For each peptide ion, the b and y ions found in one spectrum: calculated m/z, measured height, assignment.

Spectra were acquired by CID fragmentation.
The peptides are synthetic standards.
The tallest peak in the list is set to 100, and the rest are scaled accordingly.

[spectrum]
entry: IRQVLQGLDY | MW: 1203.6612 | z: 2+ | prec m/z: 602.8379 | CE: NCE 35
512.301 100 [b9++]; 908.568 79 [b8]; 738.462 67 [b6]; 297.108 54 [y2]; 610.404 44 [b5]
454.787 31 [b8++]; 595.272 28 [y5]; 467.214 26 [y4]; 497.319 25 [b4]; 1023.595 19 [b9]
708.356 15 [y6]; 795.484 8 [b7]; 398.245 8 [b7++]; 398.251 8 [b3]; 182.081 5 [y1]
935.483 5 [y8]; 270.192 4 [b2]; 410.192 2 [y3]; 807.425 2 [y7]; 369.735 1 [b6++]
546.296 1 [y9++]; 1091.584 1 [y9]; 305.705 1 [b5++]

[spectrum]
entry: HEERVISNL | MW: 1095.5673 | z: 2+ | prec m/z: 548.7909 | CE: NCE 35
483.244 100 [b8++]; 830.473 99 [y7]; 764.405 77 [b6]; 959.516 73 [y8]; 382.706 55 [b6++]
426.222 43 [b7++]; 267.109 43 [b2]; 651.321 21 [b5]; 701.430 21 [y6]; 333.177 15 [y3]
851.437 14 [b7]; 326.164 13 [b5++]; 276.630 10 [b4++]; 246.145 9 [y2]; 965.480 9 [b8]
396.151 6 [b3]; 446.261 5 [y4]; 552.253 4 [b4]; 480.261 1 [y8++]; 351.219 1 [y6++]

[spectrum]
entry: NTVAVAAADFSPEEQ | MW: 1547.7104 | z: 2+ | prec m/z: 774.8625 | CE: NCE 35
1064.453 100 [y10]; 851.342 96 [y7]; 960.479 80 [b10]; 1402.649 79 [b14]; 589.246 78 [y5]
1047.510 78 [b11]; 627.346 63 [b7]; 698.383 60 [b8]; 922.379 60 [y8]; 485.272 59 [b5]
993.416 53 [y9]; 502.214 49 [y4]; 556.309 31 [b6]; 736.315 26 [y6]; 813.410 24 [b9]
1234.559 21 [y12]; 1163.521 15 [y11]; 315.166 12 [b3]; 1273.606 12 [b13]; 386.203 10 [b4]
1144.563 7 [b12]; 276.119 4 [y2]; 405.162 4 [y3]; 1333.627 1 [y13]; 1434.675 1 [y14]

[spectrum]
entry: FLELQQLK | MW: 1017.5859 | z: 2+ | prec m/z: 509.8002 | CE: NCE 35
758.441 100 [y6]; 759.404 37 [b6]; 261.160 30 [b2]; 629.398 26 [y5]; 390.202 13 [b3]
872.488 8 [b7]; 388.255 6 [y3]; 516.314 5 [y4]; 871.525 4 [y7]; 631.345 4 [b5]
503.286 3 [b4]; 436.266 3 [y7++]; 260.197 3 [y2]; 379.724 1 [y6++]; 147.113 1 [y1]
258.661 1 [y4++]; 315.203 1 [y5++]

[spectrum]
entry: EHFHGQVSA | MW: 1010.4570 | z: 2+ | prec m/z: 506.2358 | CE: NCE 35
461.712 100 [b8++]; 418.196 91 [b7++]; 177.087 38 [y2]; 835.385 32 [b7]; 404.214 25 [y4]
736.316 19 [b6]; 745.363 16 [y7]; 276.122 12 [b4++]; 276.155 12 [y3]; 368.662 10 [b6++]
551.236 8 [b4]; 267.109 7 [b2]; 441.714 4 [y8++]; 598.294 3 [y6]; 414.177 2 [b3]
608.258 2 [b5]; 373.185 1 [y7++]; 922.417 1 [b8]

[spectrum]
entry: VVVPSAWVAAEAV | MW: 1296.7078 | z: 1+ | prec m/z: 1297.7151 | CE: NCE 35
1180.636 100 [b12]; 1109.599 45 [b11]; 1000.510 20 [y10]; 980.556 16 [b10]; 909.519 15 [b9]
1099.578 11 [y11]; 838.482 9 [b8]; 739.414 8 [b7]; 553.334 8 [b6]; 1198.647 6 [y12]

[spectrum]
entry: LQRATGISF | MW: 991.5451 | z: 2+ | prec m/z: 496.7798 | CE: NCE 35
740.441 100 [b7]; 253.118 70 [y2]; 414.240 55 [b8++]; 827.473 24 [b8]; 166.086 22 [y1]
469.288 14 [b4]; 570.336 11 [b5]; 751.410 9 [y7]; 423.224 9 [y4]; 370.724 9 [b7++]
235.148 6 [b4++]; 627.357 4 [b6]; 398.251 4 [b3]; 242.150 4 [b2]; 440.238 4 [y8++]
524.271 3 [y5]; 595.309 2 [y6]; 366.202 2 [y3]; 879.468 1 [y8]; 314.182 1 [b6++]
376.208 1 [y7++]

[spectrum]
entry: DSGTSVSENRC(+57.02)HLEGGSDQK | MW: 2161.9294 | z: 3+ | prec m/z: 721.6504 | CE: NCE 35
944.890 100 [b18++]; 808.858 31 [y14++]; 901.908 30 [y16++]; 980.943 15 [y18++]; 858.392 14 [y15++]
887.376 13 [b17++]; 665.776 12 [b12++]; 952.432 10 [y17++]; 275.171 10 [y2]; 786.839 9 [b14++]
591.273 8 [y6]; 833.400 7 [y8]; 765.342 6 [y13++]; 843.860 5 [b16++]; 815.350 5 [b15++]
643.799 5 [y11++]; 634.268 5 [b7]; 390.198 4 [y3]; 361.135 3 [b4]; 534.252 2 [y5]
877.353 2 [b9]; 970.459 2 [y9]; 239.119 2 [y4++]; 1330.544 2 [b12]; 1193.485 1 [b11]
597.246 1 [b11++]; 565.748 1 [y10++]; 477.230 1 [y4]; 517.231 1 [b10++]; 448.167 1 [b5]
763.310 1 [b8]; 1033.454 1 [b10]; 1443.628 1 [b13]; 547.236 1 [b6]; 1024.458 1 [y19++]
296.140 1 [y6++]; 260.088 1 [b3]; 1529.676 1 [y13]; 1130.490 1 [y10]; 203.066 1 [b2]
1629.692 1 [b15]; 1686.714 1 [b16]; 417.204 1 [y8++]; 1572.671 1 [b14]; 1286.591 1 [y11]
1616.708 1 [y14]

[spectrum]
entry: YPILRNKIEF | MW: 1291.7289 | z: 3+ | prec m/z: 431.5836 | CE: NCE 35
565.340 100 [y9++]; 516.814 34 [y8++]; 564.332 8 [b9++]; 460.272 4 [y7++]; 166.086 4 [y1]
261.123 4 [b2]; 403.730 1 [y6++]; 499.811 1 [b8++]; 443.269 1 [b7++]; 322.200 1 [b5++]
295.129 1 [y2]; 374.207 1 [b3]; 650.351 1 [y5]; 379.221 1 [b6++]; 408.213 1 [y3]
919.536 1 [y7]; 806.452 1 [y6]; 487.292 1 [b4]; 536.308 1 [y4]; 757.436 1 [b6]
325.679 1 [y5++]; 643.393 1 [b5]; 998.615 1 [b8]; 885.531 1 [b7]

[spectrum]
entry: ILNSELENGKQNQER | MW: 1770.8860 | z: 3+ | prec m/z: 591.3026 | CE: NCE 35
773.366 100 [y13++]; 829.908 10 [y14++]; 716.345 6 [y12++]; 227.175 5 [b2]; 608.307 4 [y10++]
672.829 4 [y11++]; 551.765 3 [y9++]; 487.244 2 [y8++]; 557.293 2 [b5]; 341.218 1 [b3]
674.322 1 [y5]; 670.377 1 [b6]; 428.250 1 [b4]; 430.223 1 [y7++]; 546.263 1 [y4]
799.394 1 [b14++]; 799.420 1 [b7]; 973.481 1 [y8]; 432.220 1 [y3]; 613.822 1 [b11++]
401.712 1 [y6++]; 549.793 1 [b10++]; 337.664 1 [y5++]; 304.162 1 [y2]; 734.873 1 [b13++]
913.463 1 [b8]; 175.119 1 [y1]; 859.438 1 [y7]; 970.484 1 [b9]; 1098.579 1 [b10]
1102.524 1 [y9]; 802.417 1 [y6]; 1215.608 1 [y10]; 273.635 1 [y4++]; 1226.638 1 [b11]
1344.650 1 [y11]

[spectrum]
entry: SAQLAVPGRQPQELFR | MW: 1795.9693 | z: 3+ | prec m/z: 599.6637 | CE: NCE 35
614.333 100 [y10++]; 699.386 49 [y12++]; 663.867 43 [y11++]; 755.928 26 [y13++]; 570.325 26 [b6]
471.256 12 [b5]; 400.219 7 [b4]; 819.957 5 [y14++]; 287.135 4 [b3]; 789.425 3 [y6]
565.807 3 [y9++]; 395.216 3 [y6++]; 553.309 2 [b11++]; 564.314 2 [y4]; 504.783 2 [b10++]
537.296 2 [y8++]; 811.936 2 [b15++]; 440.754 2 [b9++]; 738.402 2 [b14++]; 692.373 2 [y5]
459.246 2 [y7++]; 724.399 1 [b8]; 667.377 1 [b7]; 681.860 1 [b13++]; 855.476 1 [y15++]
617.339 1 [b12++]; 435.271 1 [y3]; 322.187 1 [y2]; 917.484 1 [y7]; 1008.559 1 [b10]
175.119 1 [y1]; 880.500 1 [b9]; 218.139 1 [y3++]; 1105.611 1 [b11]; 1073.585 1 [y8]

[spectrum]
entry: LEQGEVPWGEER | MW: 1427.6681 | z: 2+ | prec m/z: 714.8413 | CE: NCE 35
773.358 100 [y6]; 656.325 41 [b6]; 593.778 30 [y10++]; 872.426 21 [y7]; 1058.490 12 [y9]
557.257 8 [b5]; 490.226 5 [y4]; 371.193 5 [b3]; 939.457 4 [b8]; 304.162 4 [y2]
1186.549 4 [y10]; 1001.469 3 [y8]; 1125.521 3 [b10]; 676.305 2 [y5]; 243.134 2 [b2]
658.299 2 [y11++]; 387.182 2 [y6++]; 1254.564 1 [b11]; 433.204 1 [y3]; 428.214 1 [b4]
996.479 1 [b9]; 753.378 1 [b7]; 436.717 1 [y7++]

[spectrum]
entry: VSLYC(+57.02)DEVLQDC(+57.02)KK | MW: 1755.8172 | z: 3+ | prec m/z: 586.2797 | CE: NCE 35
785.866 100 [y12++]; 829.382 65 [y13++]; 729.324 53 [y11++]; 647.792 17 [y10++]; 510.263 9 [y8++]
463.255 7 [b4]; 567.777 6 [y9++]; 187.108 4 [b2]; 550.265 3 [y4]; 890.476 2 [y7]
435.238 2 [y3]; 678.324 1 [y5]; 300.192 1 [b3]; 805.863 1 [b13++]; 738.313 1 [b6]
396.208 1 [y6++]; 966.424 1 [b8]; 867.355 1 [b7]; 623.286 1 [b5]; 791.408 1 [y6]
218.123 1 [y3++]; 1207.566 1 [b10]; 1019.519 1 [y8]; 1482.624 1 [b12]

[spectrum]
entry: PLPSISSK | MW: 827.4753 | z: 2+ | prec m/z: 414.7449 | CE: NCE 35
618.346 100 [y6]; 211.144 30 [b2]; 309.676 5 [y6++]; 731.430 1 [y7]; 521.293 1 [y5]
366.219 1 [y7++]; 321.177 1 [y3]; 308.197 1 [b3]; 395.229 1 [b4]; 508.313 1 [b5]
434.261 1 [y4]; 234.145 1 [y2]; 147.113 1 [y1]; 595.345 1 [b6]; 682.377 1 [b7]
261.150 1 [y5++]